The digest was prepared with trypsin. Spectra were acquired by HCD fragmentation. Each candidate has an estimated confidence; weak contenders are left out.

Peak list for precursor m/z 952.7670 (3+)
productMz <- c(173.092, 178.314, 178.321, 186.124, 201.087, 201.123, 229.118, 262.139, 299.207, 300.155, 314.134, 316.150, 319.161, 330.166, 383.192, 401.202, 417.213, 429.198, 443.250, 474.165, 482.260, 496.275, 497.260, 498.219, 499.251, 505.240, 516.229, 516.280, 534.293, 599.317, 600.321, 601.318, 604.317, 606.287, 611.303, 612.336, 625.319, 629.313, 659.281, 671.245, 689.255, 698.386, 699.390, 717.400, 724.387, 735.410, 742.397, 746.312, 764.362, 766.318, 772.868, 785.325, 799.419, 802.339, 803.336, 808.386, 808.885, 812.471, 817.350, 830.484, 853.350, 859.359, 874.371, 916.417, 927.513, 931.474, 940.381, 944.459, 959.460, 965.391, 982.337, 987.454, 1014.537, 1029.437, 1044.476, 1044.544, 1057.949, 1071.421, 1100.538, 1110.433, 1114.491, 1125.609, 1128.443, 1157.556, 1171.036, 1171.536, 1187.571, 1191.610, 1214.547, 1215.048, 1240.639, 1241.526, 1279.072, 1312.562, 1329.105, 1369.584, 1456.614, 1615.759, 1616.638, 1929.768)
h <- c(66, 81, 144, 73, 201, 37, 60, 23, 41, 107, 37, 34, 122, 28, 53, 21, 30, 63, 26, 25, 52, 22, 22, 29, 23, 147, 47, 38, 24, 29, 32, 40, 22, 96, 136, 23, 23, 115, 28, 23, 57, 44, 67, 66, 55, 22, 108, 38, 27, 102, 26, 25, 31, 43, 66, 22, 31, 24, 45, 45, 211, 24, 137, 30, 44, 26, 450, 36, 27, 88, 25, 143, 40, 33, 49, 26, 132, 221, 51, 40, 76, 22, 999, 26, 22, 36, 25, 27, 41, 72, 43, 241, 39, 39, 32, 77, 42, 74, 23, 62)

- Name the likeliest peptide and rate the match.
  AEVESLLGKPTDC(cam)SGALGMSSC(cam)TWGDK (secure, 99%)

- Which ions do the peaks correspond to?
  1128.443 [y10]; 940.381 [y8]; 1241.526 [y11]; 1071.421 [y9]; 853.350 [y7]; 201.087 [b2]; 505.240 [y4]; 611.303 [b6-H2O]; 1057.949 [y20++]; 319.161 [y3]; 629.313 [b6]; 742.397 [b7]; 300.155 [b3]; 766.318 [y6]; 606.287 [y5]; 965.391 [y18++]; 1369.584 [y13]; 1114.491 [y21++]; 1615.759 [b16]; 186.124 [int GK]; 1215.048 [y23++ iso1]; 173.092 [a2]; 429.198 [b4]; 1929.768 [y18]; 229.118 [int EV]; 724.387 [b7-H2O]; 516.229 [b5]; 927.513 [b9]; 1240.639 [b12]; 1456.614 [y14]; 1214.547 [y23++]; 299.207 [int LGK]; 1110.433 [y10-H2O]; 601.318 [a6]; 1312.562 [y12]; 1279.072 [y24++]; 201.123 [int SL]; 314.134 [int PTD]; 1171.536 [y22++ iso1]; 316.150 [int VES]; 1029.437 [y19++]; 799.419 [b8]; 808.885 [b16++ iso1]; 498.219 [b5-H2O]; 330.166 [int ESL]; 772.868 [b15++]; 443.250 [int ESLL]; 474.165 [int PTDC(cam)]; 262.139 [y2]; 1616.638 [y15]; 1125.609 [b11]; 808.386 [b16++]; 1171.036 [y22++]; 401.202 [a4]